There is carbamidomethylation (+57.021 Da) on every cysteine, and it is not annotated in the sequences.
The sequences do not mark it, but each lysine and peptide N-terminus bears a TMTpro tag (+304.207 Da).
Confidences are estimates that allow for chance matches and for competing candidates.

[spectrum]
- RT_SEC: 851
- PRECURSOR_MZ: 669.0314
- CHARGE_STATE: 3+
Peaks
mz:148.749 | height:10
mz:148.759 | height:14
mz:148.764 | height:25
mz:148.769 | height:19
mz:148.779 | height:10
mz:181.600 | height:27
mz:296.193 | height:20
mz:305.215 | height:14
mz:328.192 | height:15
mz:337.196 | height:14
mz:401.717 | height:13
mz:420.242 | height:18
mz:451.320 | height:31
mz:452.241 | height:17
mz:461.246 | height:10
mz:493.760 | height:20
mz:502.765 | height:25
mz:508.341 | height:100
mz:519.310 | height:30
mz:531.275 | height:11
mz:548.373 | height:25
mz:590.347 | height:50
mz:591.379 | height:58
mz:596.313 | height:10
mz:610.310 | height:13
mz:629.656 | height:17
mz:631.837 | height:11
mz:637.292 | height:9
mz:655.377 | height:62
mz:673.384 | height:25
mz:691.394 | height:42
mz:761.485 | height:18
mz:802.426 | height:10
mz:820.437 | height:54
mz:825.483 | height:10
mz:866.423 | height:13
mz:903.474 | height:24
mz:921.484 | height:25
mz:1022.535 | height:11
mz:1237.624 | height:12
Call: DVATETTGTGIM(ox)GK, probability 99%
PTMs: oxidation on M12; Molecular formula: C72[13C]14H147N17[15N]4O30S; Calculated monoisotopic mass: 2004.0695 Da; Matched intensity: 67%; Backbone bonds with an ion: 12 of 13; Protein match: Inositol polyphosphate 5-phosphatase OCRL (Ocrl, Q6NVF0); Location: 337-350; Organism: Mus musculus
Labelled peaks: {"508.34": "y2", "655.38": "y3", "591.38": "y3-CH4SO", "820.44": "b5", "590.35": "b3", "691.39": "b4", "451.32": "y1", "519.31": "b2", "921.48": "b6", "673.38": "b4-H2O", "903.47": "b6-H2O", "296.19": "y3-CH4SO++", "420.24": "b1", "761.49": "y5-CH4SO", "328.19": "y3++", "305.22": "tag ion", "1237.62": "b10", "1022.54": "b7", "802.43": "b5-H2O", "825.48": "y5"}

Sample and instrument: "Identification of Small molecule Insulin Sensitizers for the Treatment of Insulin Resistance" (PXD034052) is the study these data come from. Sampled organism(s): Mus musculus. Recorded for this sample: multiplex: pooled TMTpro-16plex channels of mixed experimental conditions. enzyme=trypsin. Instrument = Orbitrap Eclipse; fragmentation = HCD.